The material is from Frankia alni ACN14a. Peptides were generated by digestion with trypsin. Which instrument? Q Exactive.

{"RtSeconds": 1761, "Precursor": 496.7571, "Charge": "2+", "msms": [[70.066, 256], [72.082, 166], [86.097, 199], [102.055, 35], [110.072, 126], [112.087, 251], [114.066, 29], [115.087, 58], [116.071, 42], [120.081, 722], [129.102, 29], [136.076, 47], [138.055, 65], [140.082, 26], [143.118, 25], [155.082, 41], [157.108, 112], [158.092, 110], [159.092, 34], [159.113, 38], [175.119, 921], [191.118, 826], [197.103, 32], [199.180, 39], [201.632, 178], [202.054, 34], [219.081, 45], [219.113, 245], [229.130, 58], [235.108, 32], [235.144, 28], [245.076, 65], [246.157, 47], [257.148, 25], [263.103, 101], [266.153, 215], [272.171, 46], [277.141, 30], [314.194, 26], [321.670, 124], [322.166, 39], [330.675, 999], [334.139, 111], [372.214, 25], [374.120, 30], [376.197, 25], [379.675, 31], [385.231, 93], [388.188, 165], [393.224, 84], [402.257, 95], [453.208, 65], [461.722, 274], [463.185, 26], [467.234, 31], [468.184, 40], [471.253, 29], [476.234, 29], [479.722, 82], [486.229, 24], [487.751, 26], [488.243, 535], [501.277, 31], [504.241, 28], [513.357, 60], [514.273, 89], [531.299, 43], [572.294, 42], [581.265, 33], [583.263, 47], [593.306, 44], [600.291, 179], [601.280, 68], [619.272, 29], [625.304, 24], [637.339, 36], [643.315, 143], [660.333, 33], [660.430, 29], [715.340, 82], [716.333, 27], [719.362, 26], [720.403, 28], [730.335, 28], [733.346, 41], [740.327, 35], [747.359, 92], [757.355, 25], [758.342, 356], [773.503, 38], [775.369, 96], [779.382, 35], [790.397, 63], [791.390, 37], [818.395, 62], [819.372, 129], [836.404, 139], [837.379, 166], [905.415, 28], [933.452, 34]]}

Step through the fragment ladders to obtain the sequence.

The neutral mass is 991.500 Da for the 2+ precursor at m/z 496.7571.

y series (read from the C-terminus; start 19.018, water plus a proton):
y1 175.119: +156.101 = R
y2 246.157: +71.038 = A
y3 393.224: +147.067 = F
y5 593.306: +200.082 = a gap (could be A + E, in either order)
y6 779.382: +186.076 = W
y7 836.404: +57.022 = G
What is left from the last y ion to MH+: 156.10 = R

In the b series, reading runs from the N-terminus and begins at a proton (1.007):
b? 600.291: +599.284 = a gap, left open
b? 747.359: +147.068 = F
b? 818.395: +71.036 = A
Last b ion to whole peptide (MH+, less water): 156.10 = R

The steps fix RGW<200.082>FAR, where a mass stands for residues that they leave open.

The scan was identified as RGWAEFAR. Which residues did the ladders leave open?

200.082: AE, 200.080 by calculation
The whole peptide comes to 991.499 Da, against 991.500 measured.

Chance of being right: 99%
Peak annotations: imm E (102.055) | imm R-17 (112.087) | imm F (120.081) | y1-18 (157.108) | y1-17 (158.092) | imm W (159.092) | y1 (175.119) | b2-17 (197.103) | y2-17 (229.130) | y2 (246.157) | a3 (372.214) | y3-17 (376.197) | y3 (393.224) | precursor-18^2 (487.751) | precursor-17^2 (488.243) | a5 (572.294) | b5-17 (583.263) | y5 (593.306) | b5 (600.291) | a6 (719.362) | b6-17 (730.335) | b6 (747.359) | y6 (779.382) | a7 (790.397) | b7 (818.395) | y7-17 (819.372) | y7 (836.404)